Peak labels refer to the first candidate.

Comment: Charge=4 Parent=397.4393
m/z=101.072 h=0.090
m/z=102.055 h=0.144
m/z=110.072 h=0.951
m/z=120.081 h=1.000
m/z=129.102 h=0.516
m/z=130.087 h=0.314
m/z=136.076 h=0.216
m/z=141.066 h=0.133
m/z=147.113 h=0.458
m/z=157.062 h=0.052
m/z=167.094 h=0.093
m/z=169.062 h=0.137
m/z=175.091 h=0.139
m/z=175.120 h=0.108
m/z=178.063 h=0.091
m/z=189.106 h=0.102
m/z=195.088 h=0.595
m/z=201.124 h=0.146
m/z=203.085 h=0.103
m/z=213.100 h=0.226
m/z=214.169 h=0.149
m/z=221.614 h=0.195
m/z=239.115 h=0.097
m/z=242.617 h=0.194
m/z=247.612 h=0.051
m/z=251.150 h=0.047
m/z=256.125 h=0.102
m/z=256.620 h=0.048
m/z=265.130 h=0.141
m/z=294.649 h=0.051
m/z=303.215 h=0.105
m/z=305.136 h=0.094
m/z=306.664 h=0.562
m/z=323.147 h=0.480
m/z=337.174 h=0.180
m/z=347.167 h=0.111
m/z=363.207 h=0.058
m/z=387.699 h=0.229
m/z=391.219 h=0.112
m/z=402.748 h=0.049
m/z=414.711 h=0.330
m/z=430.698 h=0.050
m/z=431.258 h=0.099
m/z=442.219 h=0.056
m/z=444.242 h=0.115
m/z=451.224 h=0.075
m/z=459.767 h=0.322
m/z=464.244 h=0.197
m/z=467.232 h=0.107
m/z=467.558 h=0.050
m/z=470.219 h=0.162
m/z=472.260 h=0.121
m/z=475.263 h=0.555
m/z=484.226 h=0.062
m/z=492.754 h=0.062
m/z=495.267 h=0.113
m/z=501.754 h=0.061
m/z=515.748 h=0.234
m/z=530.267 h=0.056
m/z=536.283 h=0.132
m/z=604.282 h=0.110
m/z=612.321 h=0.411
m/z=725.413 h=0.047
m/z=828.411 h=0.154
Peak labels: 147.113 y1 +K; 303.215 y2 +R; 475.263 y4 +GD; 612.321 y5 +H; 306.664 y5²⁺; 363.207 y6²⁺ +L; 828.411 y7 +C; 414.711 y7²⁺; 464.244 y8²⁺ +V; 515.748 y9²⁺ +C; 195.088 b2 +GH; 323.147 b3 +Q; 470.219 b4 +F; 129.102 y1-H2O; 130.087 y1-NH3; 305.136 b3-H2O; 167.094 a2; 442.219 a4; 175.091 int. CV-CO; 203.085 int. CV; 251.150 int. LH; 101.072 Q immonium; 110.072 H immonium; 120.081 F immonium
Best match: GHQFSCVCLHGDRK
Probability: 99%
Modified residues: none | Precursor mass error: +2.4 ppm | Bond coverage: 11 of 13 | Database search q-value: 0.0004 | Protein match: ATP-dependent RNA helicase DDX1 (Ddx1, Q91VR5)

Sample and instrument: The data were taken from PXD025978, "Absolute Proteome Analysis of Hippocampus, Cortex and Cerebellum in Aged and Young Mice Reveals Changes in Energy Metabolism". Species: Mus musculus. Experimental condition: strain: C57BL/10J; extract: SDS lysate, MED FASP LysC and trypsin digest. Protease used: trypsin. Spectra from Q Exactive HF, fragmentation method HCD.